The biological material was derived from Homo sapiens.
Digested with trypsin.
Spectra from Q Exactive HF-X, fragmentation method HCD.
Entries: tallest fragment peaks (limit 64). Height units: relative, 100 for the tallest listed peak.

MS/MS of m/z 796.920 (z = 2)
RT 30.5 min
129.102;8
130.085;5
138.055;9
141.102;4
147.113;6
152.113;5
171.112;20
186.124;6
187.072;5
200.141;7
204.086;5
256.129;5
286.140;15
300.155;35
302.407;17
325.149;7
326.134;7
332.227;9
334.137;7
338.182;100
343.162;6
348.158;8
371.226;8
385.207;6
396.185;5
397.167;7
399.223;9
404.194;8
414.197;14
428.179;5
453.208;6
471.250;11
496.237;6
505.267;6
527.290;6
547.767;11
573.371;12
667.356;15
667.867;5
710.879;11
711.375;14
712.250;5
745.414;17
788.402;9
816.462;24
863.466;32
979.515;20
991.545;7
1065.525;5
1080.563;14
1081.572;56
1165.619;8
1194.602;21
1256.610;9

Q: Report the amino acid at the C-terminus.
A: K, lysine.

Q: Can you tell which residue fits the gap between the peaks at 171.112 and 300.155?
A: The difference is 129.043, which corresponds to glutamate (E), residue mass 129.043.

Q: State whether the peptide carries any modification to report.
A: Yes. To report: carbamidomethylation on K13.

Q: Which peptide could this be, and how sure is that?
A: LGEVNTYAGDLQK[Carbamidomethyl]K, probability 0.90

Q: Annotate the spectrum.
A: {"147.113": "y1+", "332.227": "y2+", "573.371": "y4+", "745.414": "y6+", "816.462": "y7+", "979.515": "y8+", "1080.563": "y9+", "1194.602": "y10+", "171.112": "b2+", "300.155": "b3+", "399.223": "b4+", "129.102": "y1-H2O+", "130.085": "y1-NH3+", "496.237": "b5-NH3+", "371.226": "a4+", "788.402": "precursor-NH3++", "286.140": "internal GEV", "325.149": "internal EVN-H2O", "343.162": "internal EVN", "414.197": "internal GDLQ"}